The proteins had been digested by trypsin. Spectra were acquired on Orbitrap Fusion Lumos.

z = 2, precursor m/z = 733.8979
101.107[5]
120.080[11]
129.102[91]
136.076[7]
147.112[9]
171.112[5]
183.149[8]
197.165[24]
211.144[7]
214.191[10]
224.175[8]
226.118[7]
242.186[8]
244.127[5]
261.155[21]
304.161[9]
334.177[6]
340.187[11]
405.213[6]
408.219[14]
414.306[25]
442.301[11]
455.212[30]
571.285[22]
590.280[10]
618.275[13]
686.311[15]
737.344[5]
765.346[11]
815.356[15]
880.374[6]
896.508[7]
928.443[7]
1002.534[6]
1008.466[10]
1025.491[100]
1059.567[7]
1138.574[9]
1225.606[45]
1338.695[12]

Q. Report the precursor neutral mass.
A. From (m/z − 1.00728) × 2 we get 1465.781 Da.

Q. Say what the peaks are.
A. 147.112 = y1 | 261.155 = y2 | 408.219 = y3 | 571.285 = y4 | 686.311 = y5 | 815.356 = y6 | 928.443 = y7 | 1025.491 = y8 | 1138.574 = y9 | 1225.606 = y10 | 1338.695 = y11 | 242.186 = b2 | 442.301 = b4 | 896.508 = b8 | 1059.567 = b9 | 129.102 = y1-H2O | 244.127 = y2-NH3 | 1008.466 = y8-NH3 | 224.175 = b2-H2O | 101.107 = a1 | 214.191 = a2 | 414.306 = a4 | 183.149 = int. LP-CO | 211.144 = int. LP | 340.187 = int. PIE | 455.212 = int. PIED | 618.275 = int. PIEDY | 765.346 = int. PIEDYF | 120.080 = immonium F | 136.076 = immonium Y

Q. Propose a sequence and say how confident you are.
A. KISLPIEDYFNK 99%

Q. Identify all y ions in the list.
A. y1, y2, y3, y4, y5, y6, y7, y8, y9, y10 and y11.